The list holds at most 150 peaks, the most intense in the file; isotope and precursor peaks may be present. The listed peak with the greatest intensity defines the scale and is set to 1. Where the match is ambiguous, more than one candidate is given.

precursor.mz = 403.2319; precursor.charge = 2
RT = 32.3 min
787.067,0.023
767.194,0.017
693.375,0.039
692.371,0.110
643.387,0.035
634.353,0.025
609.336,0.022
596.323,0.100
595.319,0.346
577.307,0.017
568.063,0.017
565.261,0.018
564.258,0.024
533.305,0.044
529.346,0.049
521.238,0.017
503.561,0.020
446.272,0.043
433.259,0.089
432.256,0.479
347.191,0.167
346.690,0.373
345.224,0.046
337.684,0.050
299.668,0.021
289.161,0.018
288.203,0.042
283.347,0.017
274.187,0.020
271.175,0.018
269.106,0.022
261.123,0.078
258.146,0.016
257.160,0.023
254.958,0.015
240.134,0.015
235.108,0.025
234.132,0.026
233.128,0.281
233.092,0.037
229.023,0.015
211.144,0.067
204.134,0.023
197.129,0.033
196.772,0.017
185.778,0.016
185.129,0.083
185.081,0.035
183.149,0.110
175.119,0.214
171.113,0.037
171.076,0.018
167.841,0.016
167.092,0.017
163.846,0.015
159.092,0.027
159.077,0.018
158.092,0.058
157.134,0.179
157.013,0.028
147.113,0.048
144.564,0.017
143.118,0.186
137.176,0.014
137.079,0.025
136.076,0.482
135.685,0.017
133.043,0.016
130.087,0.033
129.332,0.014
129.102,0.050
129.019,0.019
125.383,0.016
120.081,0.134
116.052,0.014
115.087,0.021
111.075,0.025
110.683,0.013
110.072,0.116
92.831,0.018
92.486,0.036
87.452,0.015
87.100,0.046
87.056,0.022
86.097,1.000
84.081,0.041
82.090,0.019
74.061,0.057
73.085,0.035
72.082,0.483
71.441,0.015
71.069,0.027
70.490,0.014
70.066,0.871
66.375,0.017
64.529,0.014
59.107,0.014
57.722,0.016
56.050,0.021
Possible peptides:
1. LPYSAVR (confidence 99%)
Modified residues: none; Calculated mass: 804.4494 Da; Bond coverage: 6 of 6; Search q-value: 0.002
Fragment matches: imm. P (70.066) | imm. P M+1 (71.069) | imm. V (72.082) | imm. V M+1 (73.085) | imm. L/I (86.097) | imm. L/I M+1 (87.100) | imm. Y (136.076) | imm. Y M+1 (137.079) | int AV-CO (143.118) | y1-NH3+ (158.092) | int SA (159.077) | int AV (171.113) | y1+ (175.119) | a2+ (183.149) | b2+ (211.144) | int PY-CO (233.128) | int PY-CO M+1 (234.132) | int SAV-H2O (240.134) | y2-NH3+ (257.160) | int SAV (258.146) | int PY (261.123) | y2+ (274.187) | y5-H2O++ (289.161) | y6-H2O++ (337.684) | y3+ (345.224) | y6++ (346.690) | y6++ M+1 (347.191) | y4+ (432.256) | y4+ M+1 (433.259) | y5-H2O+ (577.307) | y5+ (595.319) | y5+ M+1 (596.323) | y6+ (692.371) | y6+ M+1 (693.375)

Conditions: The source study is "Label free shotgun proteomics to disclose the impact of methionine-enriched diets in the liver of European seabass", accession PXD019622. The sample comes from Dicentrarchus labrax. Sample conditions: material: liver; time: 85 days of feeding. The protein sample was treated with trypsin for digestion. Instrument | Q Exactive.